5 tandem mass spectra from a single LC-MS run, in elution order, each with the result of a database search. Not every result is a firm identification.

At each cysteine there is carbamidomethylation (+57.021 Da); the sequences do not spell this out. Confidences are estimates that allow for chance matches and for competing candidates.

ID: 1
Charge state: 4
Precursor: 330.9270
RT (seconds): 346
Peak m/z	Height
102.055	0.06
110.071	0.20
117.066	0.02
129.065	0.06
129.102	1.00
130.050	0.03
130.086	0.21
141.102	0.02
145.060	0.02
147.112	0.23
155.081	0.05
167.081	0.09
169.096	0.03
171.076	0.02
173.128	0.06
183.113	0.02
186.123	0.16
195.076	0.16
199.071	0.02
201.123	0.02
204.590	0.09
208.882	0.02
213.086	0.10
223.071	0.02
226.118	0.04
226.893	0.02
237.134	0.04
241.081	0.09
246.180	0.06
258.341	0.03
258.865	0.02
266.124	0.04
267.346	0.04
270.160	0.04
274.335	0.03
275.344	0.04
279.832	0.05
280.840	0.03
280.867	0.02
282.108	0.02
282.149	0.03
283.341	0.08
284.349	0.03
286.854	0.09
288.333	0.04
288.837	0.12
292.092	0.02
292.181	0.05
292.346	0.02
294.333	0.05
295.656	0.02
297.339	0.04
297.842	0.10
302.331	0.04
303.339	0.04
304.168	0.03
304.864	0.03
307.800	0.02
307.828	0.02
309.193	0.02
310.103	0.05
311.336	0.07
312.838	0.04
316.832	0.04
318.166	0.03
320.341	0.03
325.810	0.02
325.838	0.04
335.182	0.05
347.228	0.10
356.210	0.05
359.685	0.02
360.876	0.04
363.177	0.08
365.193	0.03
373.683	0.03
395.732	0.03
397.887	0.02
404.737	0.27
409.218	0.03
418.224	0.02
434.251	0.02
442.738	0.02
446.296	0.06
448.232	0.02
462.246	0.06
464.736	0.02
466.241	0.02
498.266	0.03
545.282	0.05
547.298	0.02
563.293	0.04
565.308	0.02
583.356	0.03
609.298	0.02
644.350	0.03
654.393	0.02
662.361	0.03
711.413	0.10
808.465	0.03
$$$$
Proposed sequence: EE(-18.01)SGKPGAHVTVK
How sure: low, 45%
Other candidates: E(-18.01)ESGKPGAHVTVK, very low, 35%; EES(-18.01)GKPGAHVTVK, very low, 5%
Positional isomers that this scan does not fully resolve.
Precursor neutral mass: 1319.679 Da
Peak identities for the leading candidate: {"102.055": "a_1", "110.071": "H immonium", "129.102": "y_1-H2O", "130.086": "y_1-NH3", "147.112": "y_1", "213.086": "a_2", "223.071": "b_2-H2O", "226.118": "int. PGA", "241.081": "b_2", "246.180": "y_2", "266.124": "int. GAH", "270.160": "y_8^3+", "292.181": "y_5^2+", "310.103": "b_3-H2O", "347.228": "y_3", "356.210": "y_7^2+", "360.876": "y_11^3+", "363.177": "int. PGAH", "365.193": "int. GAHV", "395.732": "y_8-H2O^2+", "397.887": "y_12^3+", "404.737": "y_8^2+", "409.218": "int. AHVT", "446.296": "y_4", "462.246": "int. PGAHV", "563.293": "int. PGAHVT", "583.356": "y_5", "654.393": "y_6", "711.413": "y_7", "808.465": "y_8"}

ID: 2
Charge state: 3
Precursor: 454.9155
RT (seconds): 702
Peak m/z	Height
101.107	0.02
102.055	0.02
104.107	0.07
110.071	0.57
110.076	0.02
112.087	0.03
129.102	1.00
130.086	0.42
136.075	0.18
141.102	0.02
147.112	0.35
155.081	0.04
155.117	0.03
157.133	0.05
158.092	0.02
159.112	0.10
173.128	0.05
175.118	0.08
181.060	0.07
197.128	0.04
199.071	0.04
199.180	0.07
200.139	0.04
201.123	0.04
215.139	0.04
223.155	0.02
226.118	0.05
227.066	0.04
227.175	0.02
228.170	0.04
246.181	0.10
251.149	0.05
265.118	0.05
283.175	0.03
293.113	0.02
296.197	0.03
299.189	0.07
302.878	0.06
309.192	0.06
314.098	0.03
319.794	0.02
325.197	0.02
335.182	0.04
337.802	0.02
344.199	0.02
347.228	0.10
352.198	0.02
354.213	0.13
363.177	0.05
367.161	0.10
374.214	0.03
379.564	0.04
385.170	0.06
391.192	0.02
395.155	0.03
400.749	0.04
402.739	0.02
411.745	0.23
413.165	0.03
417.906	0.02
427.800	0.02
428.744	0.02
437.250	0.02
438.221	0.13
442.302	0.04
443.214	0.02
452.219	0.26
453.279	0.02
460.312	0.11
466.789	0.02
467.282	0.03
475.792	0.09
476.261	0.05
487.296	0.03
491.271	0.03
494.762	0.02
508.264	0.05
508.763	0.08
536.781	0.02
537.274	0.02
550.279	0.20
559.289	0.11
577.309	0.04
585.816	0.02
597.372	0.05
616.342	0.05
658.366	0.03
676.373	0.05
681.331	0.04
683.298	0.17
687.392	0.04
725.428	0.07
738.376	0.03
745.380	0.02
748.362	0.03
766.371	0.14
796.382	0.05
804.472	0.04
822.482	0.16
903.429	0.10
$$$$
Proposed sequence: E(-18.01)DSVKPGAHLTVK
How sure: very low, 35%
Other candidates: ED(-18.01)SVKPGAHLTVK, very low, 30%; EDS(-18.01)VKPGAHLTVK, very low, 25%
Positional isomers that this scan does not fully resolve.
Precursor neutral mass: 1361.725 Da
Peak identities for the leading candidate: {"101.107": "K immonium", "110.071": "H immonium", "129.102": "y_1-H2O", "130.086": "y_1-NH3", "147.112": "y_1", "155.081": "int. PG", "173.128": "int. TV-CO", "197.128": "int. LT-H2O", "199.071": "a_2", "201.123": "int. TV", "215.139": "int. LT", "223.155": "int. HL-CO", "226.118": "int. PGA", "227.066": "b_2", "228.170": "y_2-H2O", "246.181": "y_2", "251.149": "int. HL", "283.175": "int. KPG", "299.189": "y_5^2+", "314.098": "b_3", "347.228": "y_3", "352.198": "int. HLT", "354.213": "y_7-H2O^2+", "363.177": "int. PGAH", "379.564": "y_11^3+", "385.170": "a_4", "395.155": "b_4-H2O", "402.739": "y_8-H2O^2+", "411.745": "y_8^2+", "413.165": "b_4", "417.906": "y_12^3+", "442.302": "y_4-H2O", "443.214": "b_9-H2O^2+", "452.219": "b_9^2+", "460.312": "y_4", "466.789": "y_9-H2O^2+", "467.282": "y_9-NH3^2+", "475.792": "y_9^2+", "476.261": "int. PGAHL", "508.763": "b_10^2+", "550.279": "b_11-H2O^2+", "559.289": "b_11^2+", "577.309": "int. PGAHLT", "597.372": "y_5", "725.428": "y_7", "738.376": "a_8", "748.362": "b_8-H2O", "766.371": "b_8", "804.472": "y_8-H2O", "822.482": "y_8", "903.429": "b_9"}

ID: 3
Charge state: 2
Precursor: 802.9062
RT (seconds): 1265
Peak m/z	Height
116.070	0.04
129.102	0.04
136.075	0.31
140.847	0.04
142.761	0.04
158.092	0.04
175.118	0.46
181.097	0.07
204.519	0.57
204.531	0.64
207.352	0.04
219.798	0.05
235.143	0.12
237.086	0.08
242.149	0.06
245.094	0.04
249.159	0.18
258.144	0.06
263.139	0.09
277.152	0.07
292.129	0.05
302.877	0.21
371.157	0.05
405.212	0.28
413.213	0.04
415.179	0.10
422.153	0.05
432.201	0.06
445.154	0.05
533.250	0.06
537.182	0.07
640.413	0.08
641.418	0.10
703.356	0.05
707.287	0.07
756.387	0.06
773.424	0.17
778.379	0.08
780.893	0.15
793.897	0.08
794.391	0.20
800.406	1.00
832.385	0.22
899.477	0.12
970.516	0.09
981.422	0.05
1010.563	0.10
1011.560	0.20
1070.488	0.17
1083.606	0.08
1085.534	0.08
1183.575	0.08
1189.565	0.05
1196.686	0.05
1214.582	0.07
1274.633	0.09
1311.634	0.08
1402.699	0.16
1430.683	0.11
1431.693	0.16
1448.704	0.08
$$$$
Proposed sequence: IYQIYEGTAQIQR with a sodium ion in place of a proton (+21.982 Da) (unlocalised)
How sure: low, 40%
Precursor neutral mass: 1603.798 Da
Peak identities: {"136.075": "Y immonium", "158.092": "y_1-NH3", "175.118": "y_1", "249.159": "a_2", "277.152": "b_2", "405.212": "b_3", "756.387": "y_7-NH3", "773.424": "y_7", "793.897": "p-H2O^2+", "794.391": "p-NH3^2+", "832.385": "b_6", "1070.488": "y_9-NH3", "1183.575": "y_10-NH3", "1311.634": "y_11-NH3", "1402.699": "a_12", "1430.683": "b_12", "1431.693": "b_12 13C"}

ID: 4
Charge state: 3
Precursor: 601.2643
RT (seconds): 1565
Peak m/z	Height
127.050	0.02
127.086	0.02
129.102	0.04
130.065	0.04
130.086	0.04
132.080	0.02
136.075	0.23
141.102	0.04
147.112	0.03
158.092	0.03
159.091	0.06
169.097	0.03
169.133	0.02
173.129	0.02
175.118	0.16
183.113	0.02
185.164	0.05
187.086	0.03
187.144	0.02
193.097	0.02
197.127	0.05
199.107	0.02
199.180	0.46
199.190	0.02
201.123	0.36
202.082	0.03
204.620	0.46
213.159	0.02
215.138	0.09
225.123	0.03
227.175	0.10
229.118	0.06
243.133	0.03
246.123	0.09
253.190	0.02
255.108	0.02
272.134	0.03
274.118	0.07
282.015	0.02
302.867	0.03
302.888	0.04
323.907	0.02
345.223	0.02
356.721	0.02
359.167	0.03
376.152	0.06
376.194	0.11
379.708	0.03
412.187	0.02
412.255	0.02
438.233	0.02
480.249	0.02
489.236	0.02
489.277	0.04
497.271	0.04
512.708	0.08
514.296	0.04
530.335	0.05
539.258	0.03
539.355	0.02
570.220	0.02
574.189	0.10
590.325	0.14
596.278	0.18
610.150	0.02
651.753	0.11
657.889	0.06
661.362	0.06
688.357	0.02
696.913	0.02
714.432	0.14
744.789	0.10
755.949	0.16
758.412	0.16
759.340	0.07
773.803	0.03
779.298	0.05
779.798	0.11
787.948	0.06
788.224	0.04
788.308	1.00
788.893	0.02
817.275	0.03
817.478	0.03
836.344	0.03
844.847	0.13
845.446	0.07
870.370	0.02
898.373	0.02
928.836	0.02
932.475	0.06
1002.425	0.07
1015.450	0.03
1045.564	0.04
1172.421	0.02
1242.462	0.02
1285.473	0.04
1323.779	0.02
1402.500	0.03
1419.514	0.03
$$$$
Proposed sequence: LISWYDNEYGYSNR with a sodium ion in place of a proton (+21.982 Da); the site is not settled
How sure: high, 90%
Precursor neutral mass: 1800.771 Da
Peak identities: {"136.075": "Y immonium", "158.092": "y_1-NH3", "159.091": "W immonium", "173.129": "int. IS-CO", "175.118": "y_1", "183.113": "int. IS-H2O", "199.180": "a_2", "201.123": "int. IS", "202.082": "int. SN", "227.175": "b_2", "246.123": "int. SW-CO", "272.134": "y_2-NH3", "274.118": "int. SW", "359.167": "y_3-NH3", "376.194": "y_3", "512.708": "y_8^2+", "539.258": "y_4", "570.220": "y_9^2+", "596.278": "y_5", "651.753": "y_10^2+", "744.789": "y_11^2+", "759.340": "y_6", "779.298": "y_12-H2O^2+", "779.798": "y_12-NH3^2+", "788.308": "y_12^2+", "844.847": "y_13^2+", "1285.473": "y_10-NH3"}

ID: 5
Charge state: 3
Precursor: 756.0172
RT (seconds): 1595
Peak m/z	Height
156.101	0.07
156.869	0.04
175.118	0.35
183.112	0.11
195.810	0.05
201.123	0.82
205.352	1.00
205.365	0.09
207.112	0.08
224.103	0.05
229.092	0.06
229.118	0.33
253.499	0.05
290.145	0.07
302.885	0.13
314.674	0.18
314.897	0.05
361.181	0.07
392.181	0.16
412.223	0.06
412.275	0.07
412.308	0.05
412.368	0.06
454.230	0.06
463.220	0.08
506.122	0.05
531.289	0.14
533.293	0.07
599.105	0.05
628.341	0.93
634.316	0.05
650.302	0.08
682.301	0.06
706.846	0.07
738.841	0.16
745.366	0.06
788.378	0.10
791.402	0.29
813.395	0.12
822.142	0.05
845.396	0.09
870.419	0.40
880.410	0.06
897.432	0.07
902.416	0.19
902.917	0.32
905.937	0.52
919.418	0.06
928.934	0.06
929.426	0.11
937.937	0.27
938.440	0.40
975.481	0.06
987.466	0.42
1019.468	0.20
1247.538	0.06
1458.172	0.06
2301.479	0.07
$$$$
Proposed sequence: no reliable match
Precursor neutral mass: 2265.030 Da

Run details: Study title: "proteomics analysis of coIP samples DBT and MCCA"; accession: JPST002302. The biological source of the sample is Mus musculus. Sample conditions: genotype: wild type; treatment: IgG control pull-down. The proteins underwent trypsin digestion. The instrument was Q Exactive, and the fragmentation method was HCD.